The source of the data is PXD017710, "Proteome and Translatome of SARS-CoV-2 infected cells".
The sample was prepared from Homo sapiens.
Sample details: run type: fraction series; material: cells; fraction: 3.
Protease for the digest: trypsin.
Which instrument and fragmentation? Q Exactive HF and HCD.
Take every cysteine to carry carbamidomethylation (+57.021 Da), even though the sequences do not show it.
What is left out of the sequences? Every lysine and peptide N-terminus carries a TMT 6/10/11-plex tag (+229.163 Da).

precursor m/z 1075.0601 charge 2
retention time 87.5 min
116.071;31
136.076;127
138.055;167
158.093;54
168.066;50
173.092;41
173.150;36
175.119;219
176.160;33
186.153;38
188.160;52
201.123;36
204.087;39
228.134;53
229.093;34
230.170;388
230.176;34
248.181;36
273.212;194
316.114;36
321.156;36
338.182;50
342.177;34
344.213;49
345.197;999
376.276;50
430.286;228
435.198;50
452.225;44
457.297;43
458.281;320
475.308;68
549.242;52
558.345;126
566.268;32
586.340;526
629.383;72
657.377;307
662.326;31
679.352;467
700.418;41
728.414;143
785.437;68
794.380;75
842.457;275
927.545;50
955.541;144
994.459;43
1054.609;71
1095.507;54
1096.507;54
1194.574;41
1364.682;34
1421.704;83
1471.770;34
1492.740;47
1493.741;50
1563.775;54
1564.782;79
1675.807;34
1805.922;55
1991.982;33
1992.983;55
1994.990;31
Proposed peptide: DIQAAGGIVTAEDLNNYR, 0.99
Mods: only the fixed ones | Molecular formula: C89[13C]4H150N25[15N]O32 | Monoisotopic mass: 2148.1014 Da | Explained intensity: 83% | Bonds covered: 16 of 17 | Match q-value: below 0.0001 | Observed mass: 2148.106 Da
Identified fragments: y1 = 175.12, y2 = 338.18, y3 = 452.23, y4 = 566.27, y5 = 679.35, y6 = 794.38, y8 = 994.46, y9 = 1095.51, y10 = 1194.57, y12 = 1364.68, y13 = 1421.70, y14 = 1492.74, y15 = 1563.78, b1 = 345.20, b2 = 458.28, b3 = 586.34, b4 = 657.38, b5 = 728.41, b6 = 785.44, b7 = 842.46, b8 = 955.54, b9 = 1054.61, y1-NH3 = 158.09, y2-NH3 = 321.16, y3-NH3 = 435.20, y4-NH3 = 549.24, y5-NH3 = 662.33, a2 = 430.29, a3 = 558.35, a4 = 629.38, a5 = 700.42, a8 = 927.55, int(TA) = 173.09, int(VT) = 201.12, int(LN) = 228.13, int(NN) = 229.09, int(AED) = 316.11, int(LNN) = 342.18, Y immonium = 136.08, tag ion = 230.17, y9 13C = 1096.51, y14 13C = 1493.74, y15 13C = 1564.78